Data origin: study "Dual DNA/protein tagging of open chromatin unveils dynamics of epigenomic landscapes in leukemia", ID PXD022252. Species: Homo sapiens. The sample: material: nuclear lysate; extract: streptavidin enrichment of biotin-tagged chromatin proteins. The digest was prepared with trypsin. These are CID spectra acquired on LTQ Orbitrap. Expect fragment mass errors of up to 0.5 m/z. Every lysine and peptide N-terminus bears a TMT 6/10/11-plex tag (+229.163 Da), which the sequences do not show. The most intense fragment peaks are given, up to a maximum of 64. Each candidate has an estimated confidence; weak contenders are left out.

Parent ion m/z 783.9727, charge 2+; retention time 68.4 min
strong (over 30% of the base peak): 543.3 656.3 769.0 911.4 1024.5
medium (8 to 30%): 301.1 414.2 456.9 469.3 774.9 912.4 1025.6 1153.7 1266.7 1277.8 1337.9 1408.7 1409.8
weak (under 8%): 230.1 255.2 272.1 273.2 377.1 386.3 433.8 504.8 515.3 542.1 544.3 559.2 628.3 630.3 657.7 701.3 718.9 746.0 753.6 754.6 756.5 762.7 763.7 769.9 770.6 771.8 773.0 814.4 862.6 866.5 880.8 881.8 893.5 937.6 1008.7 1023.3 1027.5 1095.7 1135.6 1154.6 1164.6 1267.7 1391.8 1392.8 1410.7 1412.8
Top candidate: ALELPLAASSIPR
How sure: 99%
PTMs: only the fixed ones
Chemical formula: C68[13C]4H124N17[15N]O20
Calculated monoisotopic mass: 1565.9344 Da
Precursor mass error: -2.3 ppm
Share of listed intensity explained: 63%
Protein's organism: Homo sapiens
Observed mass: 1565.931 Da
Residues the ladder does not order: S10-I11
Ion assignments: 272.1 [y2+]; 559.2 [y5+]; 630.3 [y6+]; 701.3 [y7+]; 814.4 [y8+]; 911.4 [y9+]; 1024.5 [y10+]; 1153.7 [y11+]; 1266.7 [y12+]; 301.1 [b1+]; 414.2 [b2+]; 543.3 [b3+]; 656.3 [b4+]; 866.5 [b6+]; 937.6 [b7+]; 1095.7 [b9+]; 1392.8 [b12+]; 255.2 [y2-NH3+]; 893.5 [y9-H2O+]; 1135.6 [y11-H2O+]; 1164.6 [b10-H2O+]; 1277.8 [b11-H2O+]; 273.2 [a1+]; 386.3 [a2+]; 515.3 [a3+]; 628.3 [a4+]; 774.9 [precursor-H2O++]; 544.3 [b3+ isotope]; 912.4 [y9+ isotope]; 1025.6 [y10+ isotope]